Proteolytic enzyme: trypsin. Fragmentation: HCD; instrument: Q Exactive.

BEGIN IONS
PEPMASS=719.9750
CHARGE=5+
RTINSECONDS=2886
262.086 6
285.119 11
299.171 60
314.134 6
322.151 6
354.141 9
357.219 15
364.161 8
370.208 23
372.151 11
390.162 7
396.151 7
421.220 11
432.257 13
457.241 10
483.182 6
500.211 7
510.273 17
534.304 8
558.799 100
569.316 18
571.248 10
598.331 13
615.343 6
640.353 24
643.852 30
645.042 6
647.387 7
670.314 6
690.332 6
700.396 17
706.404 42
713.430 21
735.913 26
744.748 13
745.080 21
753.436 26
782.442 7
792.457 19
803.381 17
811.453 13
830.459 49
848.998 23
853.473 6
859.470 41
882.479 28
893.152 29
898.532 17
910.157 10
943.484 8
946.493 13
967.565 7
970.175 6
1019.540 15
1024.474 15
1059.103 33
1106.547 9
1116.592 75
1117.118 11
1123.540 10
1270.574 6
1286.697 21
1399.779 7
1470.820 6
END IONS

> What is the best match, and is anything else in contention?
#1 GIQASSGSAC[+57.0215]TSGSLDPSHVLLAIGLPHEIAHGSLR (99%)

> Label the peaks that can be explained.
int C[+57.0215]T: 262.086
b3: 299.171
int PSH: 322.151
int PHE: 364.161
b4: 370.208
int PSHV: 421.220
y4: 432.257
b5: 457.241
y9++: 510.273
int PSHVL: 534.304
y10++: 558.799
y5: 569.316
y11++: 615.343
y6: 640.353
y12++: 643.852
y18+++: 645.042
int PSHVLL: 647.387
b8-H2O: 670.314
y13++: 700.396
y20+++: 706.404
y14++: 735.913
y21+++: 744.748
y21+++ iso1: 745.080
y7: 753.436
y22+++: 782.442
y15++: 792.457
y23+++: 811.453
y24+++: 830.459
y16++: 848.998
y25+++: 859.470
y8: 882.479
y26+++: 893.152
y17++: 898.532
y27+++: 946.493
y28+++: 970.175
y9: 1019.540
y20++: 1059.103
y10: 1116.592
y12: 1286.697
y13: 1399.779
y14: 1470.820
Another precursor seems to contribute: FDLDRFTEVM[+15.9949]PESWYDDPEIAKR, charge 4, m/z 719.59; its peaks: y6 713.430, y8 943.484, b8 1024.474, y9 1106.547, b9 1123.540, b10 1270.574